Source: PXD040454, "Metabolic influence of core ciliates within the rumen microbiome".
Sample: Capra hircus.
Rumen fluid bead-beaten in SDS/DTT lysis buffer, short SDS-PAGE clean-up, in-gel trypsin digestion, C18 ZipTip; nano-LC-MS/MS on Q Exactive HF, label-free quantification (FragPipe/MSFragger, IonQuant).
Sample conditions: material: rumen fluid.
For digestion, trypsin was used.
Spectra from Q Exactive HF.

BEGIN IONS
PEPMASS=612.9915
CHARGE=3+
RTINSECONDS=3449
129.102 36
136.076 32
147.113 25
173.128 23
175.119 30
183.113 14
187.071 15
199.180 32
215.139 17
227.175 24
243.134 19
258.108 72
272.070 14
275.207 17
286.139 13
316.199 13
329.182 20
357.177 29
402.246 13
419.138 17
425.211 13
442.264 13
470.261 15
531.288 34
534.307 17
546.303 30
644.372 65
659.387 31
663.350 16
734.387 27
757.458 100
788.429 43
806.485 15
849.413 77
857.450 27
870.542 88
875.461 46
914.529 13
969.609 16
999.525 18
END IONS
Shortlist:
1. FRELLESLDAEC[Carbamidomethyl]VKK (confident)
Formula: C80H133N21O26S
Calculated mass: 1835.9451 Da
Bond coverage: 10 of 14
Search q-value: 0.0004
Order not fixed by the main ion series: F1-L4, C12-V13
Peak labels:
ion	m/z
y1-H2O+	129.102
y1+	147.113
y2+	275.207
y7++	425.211
y4+	534.307
b4+	546.303
b5+	659.387
y5+	663.350
y6+	734.387
b6+	788.429
y7+	849.413
b7-H2O+	857.450
b7+	875.461